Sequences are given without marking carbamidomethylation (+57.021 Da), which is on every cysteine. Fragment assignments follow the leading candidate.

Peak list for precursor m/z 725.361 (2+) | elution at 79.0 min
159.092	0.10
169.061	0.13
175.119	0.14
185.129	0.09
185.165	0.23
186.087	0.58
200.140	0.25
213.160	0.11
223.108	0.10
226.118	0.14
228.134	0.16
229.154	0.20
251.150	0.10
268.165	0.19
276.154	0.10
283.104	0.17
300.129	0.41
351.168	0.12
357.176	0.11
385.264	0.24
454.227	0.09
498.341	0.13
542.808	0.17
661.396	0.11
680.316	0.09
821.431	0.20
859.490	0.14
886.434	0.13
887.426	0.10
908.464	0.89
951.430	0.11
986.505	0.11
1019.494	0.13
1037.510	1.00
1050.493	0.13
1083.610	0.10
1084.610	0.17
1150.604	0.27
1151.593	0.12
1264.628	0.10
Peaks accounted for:
y2: 229.154
y4: 498.341
y5: 661.396
y6: 821.431
y7: 908.464
y8: 1037.510
y9: 1150.604
y10: 1264.628
b2: 186.087
b3: 300.129
y8-H2O: 1019.494
b2-NH3: 169.061
b3-NH3: 283.104
int(NL-CO): 200.140
int(NL): 228.134
int(NLE): 357.176
Interpretation: ANNLESCYIRPL
Certainty: 0.99
Modified residues: only the fixed ones | Monoisotopic mass: 1448.7082 Da | Explained intensity: 61% | Bond coverage: 8 of 11 | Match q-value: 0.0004 | From protein: Branched-chain-amino-acid aminotransferase (ilvE, Q1LR47) | Position in protein: 90-101 | Precursor neutral mass: 1448.707 Da | Stretches of unproven order: A1-N2, I9-R10, P11-L12

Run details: The sample under study is from Cupriavidus metallidurans CH34. Digestion: trypsin. The mass spectrometer used was Orbitrap Exploris 480, with HCD as the fragmentation method.